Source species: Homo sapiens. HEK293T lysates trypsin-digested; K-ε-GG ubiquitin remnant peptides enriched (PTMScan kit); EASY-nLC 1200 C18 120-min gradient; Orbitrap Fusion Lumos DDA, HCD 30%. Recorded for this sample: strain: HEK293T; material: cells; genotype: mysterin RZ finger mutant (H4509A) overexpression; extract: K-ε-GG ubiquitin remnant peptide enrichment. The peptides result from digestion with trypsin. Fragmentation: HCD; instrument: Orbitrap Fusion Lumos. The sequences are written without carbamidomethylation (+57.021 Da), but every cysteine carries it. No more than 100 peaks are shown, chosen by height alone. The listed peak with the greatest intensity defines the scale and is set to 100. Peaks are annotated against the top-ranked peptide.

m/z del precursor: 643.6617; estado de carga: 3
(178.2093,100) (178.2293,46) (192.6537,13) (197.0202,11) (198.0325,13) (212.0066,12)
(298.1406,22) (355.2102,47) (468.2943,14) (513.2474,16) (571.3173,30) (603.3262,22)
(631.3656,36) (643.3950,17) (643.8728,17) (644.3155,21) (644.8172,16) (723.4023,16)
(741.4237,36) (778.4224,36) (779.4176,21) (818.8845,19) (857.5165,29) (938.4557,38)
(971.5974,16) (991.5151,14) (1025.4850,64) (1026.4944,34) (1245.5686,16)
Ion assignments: y3 at 355.2102, y4 at 468.2943, y8 2+ at 513.2474, b4 at 571.3173, y5 at 631.3656, b6-H2O at 723.4023, b6 at 741.4237, y6 at 778.4224, y7 at 938.4557, b8 at 991.5151, y8 at 1025.4850, y8 M+1 at 1026.4944, y10 at 1245.5686
Likeliest peptide: K(gg)ISQLGYSCFYIHAK - almost certain
Modifications: a diglycine remnant of ubiquitin on K1; Formula: C88H133N23O24S; Calculated mass: 1927.9615 Da; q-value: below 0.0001; Source protein: Probable ATP-dependent RNA helicase DDX6 (DDX6, P26196); Residues: 353-367; Neutral mass: 1927.963 Da